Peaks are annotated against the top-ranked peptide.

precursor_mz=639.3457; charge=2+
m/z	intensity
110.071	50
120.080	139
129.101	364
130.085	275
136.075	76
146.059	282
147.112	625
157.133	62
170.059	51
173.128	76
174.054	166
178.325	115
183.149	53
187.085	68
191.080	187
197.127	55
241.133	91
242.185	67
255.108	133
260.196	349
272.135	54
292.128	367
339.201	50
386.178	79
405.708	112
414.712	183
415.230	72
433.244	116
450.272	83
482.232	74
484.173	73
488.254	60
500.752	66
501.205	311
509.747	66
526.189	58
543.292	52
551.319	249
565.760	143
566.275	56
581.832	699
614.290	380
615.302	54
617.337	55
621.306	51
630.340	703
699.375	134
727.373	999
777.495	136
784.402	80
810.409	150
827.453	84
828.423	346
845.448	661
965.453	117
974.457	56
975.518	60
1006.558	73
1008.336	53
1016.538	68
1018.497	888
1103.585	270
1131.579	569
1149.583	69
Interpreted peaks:
| m/z | ion |
|---|---|
| 129.101 | y1-18 |
| 130.085 | y1-17 |
| 147.112 | y1 |
| 242.185 | y2-18 |
| 255.108 | b2-17 |
| 260.196 | y2 |
| 272.135 | b2 |
| 292.128 | int(TW(kyn)) |
| 386.178 | b3 |
| 405.708 | b7-18^2+ |
| 414.712 | b7^2+ |
| 433.244 | y3-17 |
| 450.272 | y3 |
| 501.205 | b4 |
| 509.747 | b8^2+ |
| 551.319 | y4 |
| 581.832 | y9^2+ |
| 614.290 | b5 |
| 630.340 | p-18^2+ |
| 699.375 | a6 |
| 727.373 | b6 |
| 777.495 | y6 |
| 810.409 | b7-18 |
| 828.423 | b7 |
| 1006.558 | y8 |
| 1018.497 | b8 |
| 1103.585 | a9 |
| 1131.579 | b9 |
Sequence: DRNDLITW(kyn)LK [0.90]
Theoretical neutral mass: 1276.6776 Da
Precursor error: -0.6 ppm
Observed mass: 1276.677 Da

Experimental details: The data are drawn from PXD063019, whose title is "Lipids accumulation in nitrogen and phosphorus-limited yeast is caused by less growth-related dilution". The study covers Yarrowia lipolytica and Rhodotorula toruloides. Recorded for this sample: strain: IFO0880; material: cells; method: label-free data-dependent acquisition, Orbitrap Fusion Lumos. Enzymatic digestion was performed using trypsin. Precursors were fragmented using HCD.